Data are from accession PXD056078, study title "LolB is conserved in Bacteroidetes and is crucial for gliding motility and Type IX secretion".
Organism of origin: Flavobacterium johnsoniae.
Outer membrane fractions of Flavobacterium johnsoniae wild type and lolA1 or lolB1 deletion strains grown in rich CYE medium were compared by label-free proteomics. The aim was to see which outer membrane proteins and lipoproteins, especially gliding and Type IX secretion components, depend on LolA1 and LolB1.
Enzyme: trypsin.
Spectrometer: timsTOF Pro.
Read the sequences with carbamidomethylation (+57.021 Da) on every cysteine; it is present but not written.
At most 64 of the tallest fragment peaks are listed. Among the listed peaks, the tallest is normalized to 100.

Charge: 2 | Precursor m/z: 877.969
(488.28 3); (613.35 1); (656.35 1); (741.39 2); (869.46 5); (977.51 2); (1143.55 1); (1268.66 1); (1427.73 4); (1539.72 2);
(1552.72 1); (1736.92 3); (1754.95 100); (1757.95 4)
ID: ITLHFEQGELVGLNGK, probability 0.90
Modifications: none | Molecular formula: C79H127N21O24 | Calculated monoisotopic mass: 1753.9363 Da | Share of listed intensity explained: 86% | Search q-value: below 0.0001 | Taxon: Flavobacterium johnsoniae | Measured neutral mass: 1753.923 Da | Residues whose order the peaks leave open: I1-L3, H4-E6, G8-V11, G12-K16
Fragment ions: 1754.95: prec+; 869.46: b7+; 1427.73: y13+; 488.28: y5+; 741.39: b6+